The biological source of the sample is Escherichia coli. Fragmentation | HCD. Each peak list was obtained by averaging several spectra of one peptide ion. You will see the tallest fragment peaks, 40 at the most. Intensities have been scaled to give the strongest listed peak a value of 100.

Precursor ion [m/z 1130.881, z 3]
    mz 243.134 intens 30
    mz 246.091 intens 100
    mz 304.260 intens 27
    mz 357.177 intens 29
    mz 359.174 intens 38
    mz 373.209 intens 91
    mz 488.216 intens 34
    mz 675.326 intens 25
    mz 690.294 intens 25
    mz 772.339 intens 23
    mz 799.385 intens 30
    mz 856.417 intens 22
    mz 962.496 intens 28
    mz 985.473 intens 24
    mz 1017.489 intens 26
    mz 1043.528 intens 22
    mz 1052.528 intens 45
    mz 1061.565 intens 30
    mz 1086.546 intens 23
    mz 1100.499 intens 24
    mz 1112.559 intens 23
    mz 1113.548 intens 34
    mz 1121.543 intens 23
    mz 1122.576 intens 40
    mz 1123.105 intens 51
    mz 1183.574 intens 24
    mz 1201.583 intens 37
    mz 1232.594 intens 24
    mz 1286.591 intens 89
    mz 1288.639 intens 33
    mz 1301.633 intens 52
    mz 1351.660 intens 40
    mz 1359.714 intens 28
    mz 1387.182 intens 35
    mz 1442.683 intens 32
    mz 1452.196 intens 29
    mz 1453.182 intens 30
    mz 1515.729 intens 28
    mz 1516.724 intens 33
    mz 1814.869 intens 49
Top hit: MNLEMAVTEEMLAIAVETKPHFC(cam)C(cam)LVPEK - 90%
Monoisotopic mass: 3389.6202 Da
Share of listed intensity explained: 48%
Species: Escherichia coli
Assigned peaks: 243.134 int(LE), 246.091 b(2), 357.177 int(NLE), 359.174 b(3), 373.209 y(3), 488.216 b(4), 690.294 b(6), 772.339 b(7)-NH3, 1113.548 y(19)-NH3^2, 1286.591 y(10), 1301.633 y(22)^2, 1452.196 y(25)^2, 1515.729 y(12), 1516.724 y(26)^2, 1814.869 y(15)